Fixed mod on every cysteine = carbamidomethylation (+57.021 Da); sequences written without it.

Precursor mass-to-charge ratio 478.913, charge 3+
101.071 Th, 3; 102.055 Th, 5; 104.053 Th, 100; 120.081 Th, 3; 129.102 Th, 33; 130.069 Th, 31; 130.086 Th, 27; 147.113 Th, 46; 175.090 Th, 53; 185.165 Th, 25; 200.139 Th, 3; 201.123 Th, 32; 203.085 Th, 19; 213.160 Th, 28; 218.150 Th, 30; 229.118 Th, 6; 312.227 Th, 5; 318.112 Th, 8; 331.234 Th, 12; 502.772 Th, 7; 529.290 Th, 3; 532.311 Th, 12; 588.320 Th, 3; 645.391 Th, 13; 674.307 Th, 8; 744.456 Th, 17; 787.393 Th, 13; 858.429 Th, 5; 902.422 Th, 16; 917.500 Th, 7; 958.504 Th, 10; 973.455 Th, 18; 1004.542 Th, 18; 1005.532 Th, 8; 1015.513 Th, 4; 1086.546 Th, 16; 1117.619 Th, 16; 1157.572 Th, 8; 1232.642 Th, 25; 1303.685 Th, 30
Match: MADISSIRDDIAK [near certain]
Modifications: none; Elemental formula: C59H103N17O22S; Share of listed intensity explained: 65%; Cleavages seen: 8 of 12; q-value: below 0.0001; Protein: Acetyl-CoA synthetase (ADP-forming) (NVIE_024650, A0A060HJJ1); Residues: 326-338; Species: Nitrososphaera viennensis
Interpreted peaks: 147.113 is y1 | 218.150 is y2 | 331.234 is y3 | 917.500 is y8 | 1004.542 is y9 | 502.772 is y9 2+ | 1117.619 is y10 | 1232.642 is y11 | 1303.685 is y12 | 203.085 is b2 | 318.112 is b3 | 129.102 is y1-H2O | 130.086 is y1-NH3 | 200.139 is y2-H2O | 201.123 is y2-NH3 | 175.090 is a2 | 229.118 is DI internal | 104.053 is imm M

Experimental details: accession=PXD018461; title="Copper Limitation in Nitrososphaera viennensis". Biological source: Nitrososphaera viennensis EN76. Experimental condition: strain: EN76; material: cells; treatment: copper limitation (TETA chelator); time: 13 days; extract: TRIzol protein extract. Protease: trypsin. Recorded on Q Exactive Plus. Fragment m/z values are singly charged equivalents where a charge could be assigned, and as recorded otherwise.